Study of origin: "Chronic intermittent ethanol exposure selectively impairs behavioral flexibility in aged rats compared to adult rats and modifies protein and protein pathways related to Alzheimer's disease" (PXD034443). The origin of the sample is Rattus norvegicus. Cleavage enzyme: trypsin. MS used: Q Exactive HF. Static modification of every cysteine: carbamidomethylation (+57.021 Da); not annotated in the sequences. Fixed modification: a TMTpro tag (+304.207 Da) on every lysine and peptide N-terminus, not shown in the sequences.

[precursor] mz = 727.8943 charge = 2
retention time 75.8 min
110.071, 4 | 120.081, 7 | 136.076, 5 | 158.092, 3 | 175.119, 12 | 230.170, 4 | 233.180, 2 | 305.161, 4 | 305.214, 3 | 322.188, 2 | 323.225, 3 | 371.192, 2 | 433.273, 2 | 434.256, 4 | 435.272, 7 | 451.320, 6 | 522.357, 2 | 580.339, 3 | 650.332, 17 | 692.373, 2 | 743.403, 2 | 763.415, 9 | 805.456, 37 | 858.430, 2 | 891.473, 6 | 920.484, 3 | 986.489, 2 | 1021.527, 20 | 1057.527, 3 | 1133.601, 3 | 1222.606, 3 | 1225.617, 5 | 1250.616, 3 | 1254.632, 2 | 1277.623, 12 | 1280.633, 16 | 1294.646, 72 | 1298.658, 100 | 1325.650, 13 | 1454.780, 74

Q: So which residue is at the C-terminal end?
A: Arginine, written R.

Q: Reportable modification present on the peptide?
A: No reportable modification.

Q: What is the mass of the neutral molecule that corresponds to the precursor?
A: 1453.774 Da, i.e. (m/z − 1.00728) × 2.

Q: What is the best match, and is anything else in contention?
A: ETDLQELFR
Est. probability: 0.99
Alternative assignments: nothing close

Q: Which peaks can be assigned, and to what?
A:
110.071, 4 [n/a] | 120.081, 7 [immonium F] | 136.076, 5 [n/a] | 158.092, 3 [y1-NH3] | 175.119, 12 [y1] | 230.170, 4 [n/a] | 233.180, 2 [n/a] | 305.161, 4 [y2-NH3] | 305.214, 3 [cleaved tag] | 322.188, 2 [y2] | 323.225, 3 [n/a] | 371.192, 2 [internal LQE] | 433.273, 2 [n/a] | 434.256, 4 [b1] | 435.272, 7 [y3] | 451.320, 6 [n/a] | 522.357, 2 [n/a] | 580.339, 3 [n/a] | 650.332, 17 [b3] | 692.373, 2 [y5] | 743.403, 2 [n/a] | 763.415, 9 [b4] | 805.456, 37 [y6] | 858.430, 2 [n/a] | 891.473, 6 [b5] | 920.484, 3 [y7] | 986.489, 2 [n/a] | 1021.527, 20 [y8] | 1057.527, 3 [n/a] | 1133.601, 3 [b7] | 1222.606, 3 [n/a] | 1225.617, 5 [n/a] | 1250.616, 3 [n/a] | 1254.632, 2 [n/a] | 1277.623, 12 [n/a] | 1280.633, 16 [n/a] | 1294.646, 72 [n/a] | 1298.658, 100 [n/a] | 1325.650, 13 [n/a] | 1454.780, 74 [p]

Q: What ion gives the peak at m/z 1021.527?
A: At m/z 1021.527: y8, corresponding to the last 8 residues (TDLQELFR), charge 1+.

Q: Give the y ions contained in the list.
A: y1, y2, y3, y5, y6, y7 and y8.